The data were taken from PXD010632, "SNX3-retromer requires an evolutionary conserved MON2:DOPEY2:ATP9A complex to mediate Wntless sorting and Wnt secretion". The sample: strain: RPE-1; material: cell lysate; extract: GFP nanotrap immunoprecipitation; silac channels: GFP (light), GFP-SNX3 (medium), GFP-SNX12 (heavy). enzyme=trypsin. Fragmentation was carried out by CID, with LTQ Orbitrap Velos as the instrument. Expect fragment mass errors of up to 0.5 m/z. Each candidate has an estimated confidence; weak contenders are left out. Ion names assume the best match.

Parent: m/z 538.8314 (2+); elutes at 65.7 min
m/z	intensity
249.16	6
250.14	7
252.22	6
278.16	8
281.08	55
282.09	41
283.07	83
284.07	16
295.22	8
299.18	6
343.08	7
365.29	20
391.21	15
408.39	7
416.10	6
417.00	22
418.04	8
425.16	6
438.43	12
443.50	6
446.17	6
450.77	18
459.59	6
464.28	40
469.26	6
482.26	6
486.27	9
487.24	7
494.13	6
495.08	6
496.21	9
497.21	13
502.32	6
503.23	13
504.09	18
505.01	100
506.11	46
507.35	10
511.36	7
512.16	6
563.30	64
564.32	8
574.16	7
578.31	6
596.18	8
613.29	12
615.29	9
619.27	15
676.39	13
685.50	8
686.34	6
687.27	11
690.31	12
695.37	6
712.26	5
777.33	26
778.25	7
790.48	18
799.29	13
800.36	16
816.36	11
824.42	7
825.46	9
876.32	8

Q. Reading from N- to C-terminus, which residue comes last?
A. Arginine, symbol R.

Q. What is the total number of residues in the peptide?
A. Residue count: 10.

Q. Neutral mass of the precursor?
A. 1075.648 Da, the result of (m/z minus 1.00728) times 2.

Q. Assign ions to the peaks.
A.
  252.22 y2
  365.29 y3
  464.28 y4
  563.30 y5
  676.39 y6
  790.48 y7
  503.23 y9++
  613.29 b6
  712.26 b7
  825.46 b8
  496.21 b5-H2O
  497.21 b5-NH3
  596.18 b6-NH3
  695.37 b7-NH3
  486.27 a5
  564.32 y5 isotope

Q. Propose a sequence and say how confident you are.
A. ASQNLVVLAR(+6) (prob. 0.99)

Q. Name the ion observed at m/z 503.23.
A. m/z 503.23 is assigned as y9++, that is, the last 9 residues (SQNLVVLAR), charge 2+.

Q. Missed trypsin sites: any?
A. The peptide contains none.

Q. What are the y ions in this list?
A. y2, y3, y4, y5, y6, y7 and y9.

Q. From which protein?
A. Protein unc-45 homolog A (UNC45A, Q9H3U1), residues 174 to 183.